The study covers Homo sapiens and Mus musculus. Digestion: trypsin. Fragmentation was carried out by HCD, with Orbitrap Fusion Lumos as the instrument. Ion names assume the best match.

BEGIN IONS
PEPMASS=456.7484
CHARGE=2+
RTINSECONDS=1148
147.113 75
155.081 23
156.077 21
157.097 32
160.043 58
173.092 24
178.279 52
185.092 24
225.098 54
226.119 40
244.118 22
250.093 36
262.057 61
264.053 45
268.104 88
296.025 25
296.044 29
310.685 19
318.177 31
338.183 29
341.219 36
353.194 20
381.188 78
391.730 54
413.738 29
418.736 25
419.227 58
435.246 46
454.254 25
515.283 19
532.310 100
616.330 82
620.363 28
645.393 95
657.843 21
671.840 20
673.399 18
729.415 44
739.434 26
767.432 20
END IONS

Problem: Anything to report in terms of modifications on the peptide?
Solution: Yes, report carbamylation on the N-terminus.

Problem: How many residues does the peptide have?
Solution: 8 residues.

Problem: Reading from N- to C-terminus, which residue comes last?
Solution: Lysine, K.

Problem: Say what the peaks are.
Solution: y1 at 147.113; y3 at 318.177; y4 at 419.227; y5 at 532.310; y6 at 645.393; y7^2 at 391.730; b2 at 268.104; b3 at 381.188; y5-NH3 at 515.283; b2-H2O at 250.093; a3 at 353.194

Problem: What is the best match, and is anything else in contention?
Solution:
- (carb)-SHIITGNK: 90%